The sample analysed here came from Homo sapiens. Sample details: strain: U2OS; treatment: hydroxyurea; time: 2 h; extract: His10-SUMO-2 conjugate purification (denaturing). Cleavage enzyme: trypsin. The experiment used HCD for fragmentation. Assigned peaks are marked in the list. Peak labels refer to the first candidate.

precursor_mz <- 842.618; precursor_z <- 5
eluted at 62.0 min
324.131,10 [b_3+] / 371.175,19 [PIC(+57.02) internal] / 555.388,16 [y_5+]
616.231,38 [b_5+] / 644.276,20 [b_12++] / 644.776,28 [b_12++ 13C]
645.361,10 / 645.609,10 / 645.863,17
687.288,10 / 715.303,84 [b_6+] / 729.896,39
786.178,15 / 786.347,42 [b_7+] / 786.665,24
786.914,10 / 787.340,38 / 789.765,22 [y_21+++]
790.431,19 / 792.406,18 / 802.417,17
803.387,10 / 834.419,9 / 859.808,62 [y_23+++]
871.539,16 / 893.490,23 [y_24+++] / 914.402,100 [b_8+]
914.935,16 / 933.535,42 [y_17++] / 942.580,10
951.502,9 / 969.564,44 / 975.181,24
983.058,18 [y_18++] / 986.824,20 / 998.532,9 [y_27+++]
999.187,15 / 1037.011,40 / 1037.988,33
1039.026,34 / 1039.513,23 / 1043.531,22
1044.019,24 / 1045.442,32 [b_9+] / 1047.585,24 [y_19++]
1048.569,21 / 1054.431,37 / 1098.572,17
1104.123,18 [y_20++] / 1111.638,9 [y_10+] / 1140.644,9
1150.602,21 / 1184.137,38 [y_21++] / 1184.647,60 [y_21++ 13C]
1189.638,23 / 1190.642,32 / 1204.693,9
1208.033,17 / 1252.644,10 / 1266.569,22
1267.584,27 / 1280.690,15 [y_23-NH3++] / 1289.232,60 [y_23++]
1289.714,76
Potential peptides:
  AHDYEVAQMGNADETPIC(+57.02)LEVPSRVTVDNQGEKPVLVK [90%]
PTMs: carbamidomethylation on C18
Molecular formula: C180H290N50O62S2
Theoretical neutral mass: 4208.0518 Da
Bond coverage: 17 of 37
Residues whose order the peaks leave open: A1-D3, Y4-E5, G10-N11, D13-E14, P16-I17, P22-D28, N29-K33, P34-K38